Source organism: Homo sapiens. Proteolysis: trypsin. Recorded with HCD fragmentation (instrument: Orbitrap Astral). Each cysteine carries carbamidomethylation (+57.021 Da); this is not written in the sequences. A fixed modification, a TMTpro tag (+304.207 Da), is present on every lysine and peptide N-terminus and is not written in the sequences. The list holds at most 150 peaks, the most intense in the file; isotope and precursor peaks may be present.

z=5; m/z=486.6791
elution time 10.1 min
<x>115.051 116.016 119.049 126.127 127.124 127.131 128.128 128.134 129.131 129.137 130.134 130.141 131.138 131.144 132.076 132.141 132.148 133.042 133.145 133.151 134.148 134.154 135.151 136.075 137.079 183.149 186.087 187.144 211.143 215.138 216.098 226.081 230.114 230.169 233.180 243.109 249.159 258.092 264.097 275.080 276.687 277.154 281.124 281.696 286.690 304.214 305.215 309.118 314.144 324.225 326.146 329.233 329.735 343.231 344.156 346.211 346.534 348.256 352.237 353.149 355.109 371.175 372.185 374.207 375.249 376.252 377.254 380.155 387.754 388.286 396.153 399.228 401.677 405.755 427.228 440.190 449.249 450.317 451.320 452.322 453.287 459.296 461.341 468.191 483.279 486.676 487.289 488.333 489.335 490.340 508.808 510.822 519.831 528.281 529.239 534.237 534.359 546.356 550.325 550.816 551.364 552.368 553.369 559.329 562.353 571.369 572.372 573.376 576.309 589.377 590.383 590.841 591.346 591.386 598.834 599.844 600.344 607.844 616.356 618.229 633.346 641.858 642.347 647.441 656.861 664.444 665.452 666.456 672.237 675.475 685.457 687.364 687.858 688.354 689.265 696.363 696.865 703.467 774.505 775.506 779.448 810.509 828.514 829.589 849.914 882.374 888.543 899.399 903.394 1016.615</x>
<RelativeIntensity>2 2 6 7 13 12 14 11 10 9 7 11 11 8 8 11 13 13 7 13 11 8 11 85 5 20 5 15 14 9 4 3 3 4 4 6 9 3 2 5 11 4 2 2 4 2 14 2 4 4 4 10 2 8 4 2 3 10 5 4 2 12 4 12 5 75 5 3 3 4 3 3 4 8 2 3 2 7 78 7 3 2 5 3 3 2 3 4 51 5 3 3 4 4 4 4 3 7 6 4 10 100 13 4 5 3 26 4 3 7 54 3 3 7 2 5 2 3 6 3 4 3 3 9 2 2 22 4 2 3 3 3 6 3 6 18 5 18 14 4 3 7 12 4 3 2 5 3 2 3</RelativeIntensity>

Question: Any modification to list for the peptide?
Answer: Modifications to report: none.

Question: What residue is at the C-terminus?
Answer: It is lysine (K).

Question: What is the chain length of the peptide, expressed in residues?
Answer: 16 residues.

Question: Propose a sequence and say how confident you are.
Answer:
1. AITIANQTNCPLYITK [0.99]

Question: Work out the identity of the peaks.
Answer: y1 451.320, y2 552.368, y2(2+) 276.687, y3 665.452, y4 828.514, y6(2+) 519.831, y7(2+) 599.844, y8(2+) 656.861, b1 376.252, b2 489.335, b3 590.383, b4 703.467, b5 774.505, b6 888.543, b7 1016.615, y2-H2O 534.359, y3-H2O 647.441, y3-H2O(2+) 324.225, y4-H2O 810.509, y4-H2O(2+) 405.755, y6-H2O(2+) 510.822, y7-H2O(2+) 590.841, b3-H2O 572.372, b4-H2O 685.457, a1 348.256, a2 461.341, a4 675.475, prec-NH3(5+) 483.279, int PL-CO 183.149, int AN 186.087, int IT-CO 187.144, int PL 211.143, int IT 215.138, int TN 216.098, int QT 230.114, int NQ 243.109, int LY-CO 249.159, int CP 258.092, int NC 275.080, int LY 277.154, int ANQ 314.144, int NQT-H2O 326.146, int NQT 344.156, int CPL 371.175, int PLY 374.207, int IANQ 427.228, int PLYI 487.289, int CPLY 534.237, imm C(cam) 133.042, imm Y 136.075, whole tag 305.215, tag reporter 126.127, tag reporter 127.124, tag reporter 127.131, tag reporter 128.128, tag reporter 128.134, tag reporter 129.131, tag reporter 129.137, tag reporter 130.134, tag reporter 130.141, tag reporter 131.138, tag reporter 131.144, tag reporter 132.141, tag reporter 132.148, tag reporter 133.145, tag reporter 133.151, tag reporter 134.148, tag reporter 134.154, tag reporter 135.151, imm Y iso1 137.079, b1 iso1 377.254, y1 iso1 452.322, b2 iso1 490.340, y2 iso1 553.369, b3-H2O iso1 573.376, y7-H2O(2+) iso1 591.346, b3 iso1 591.386, y7(2+) iso1 600.344, y3 iso1 666.456, b5 iso1 775.506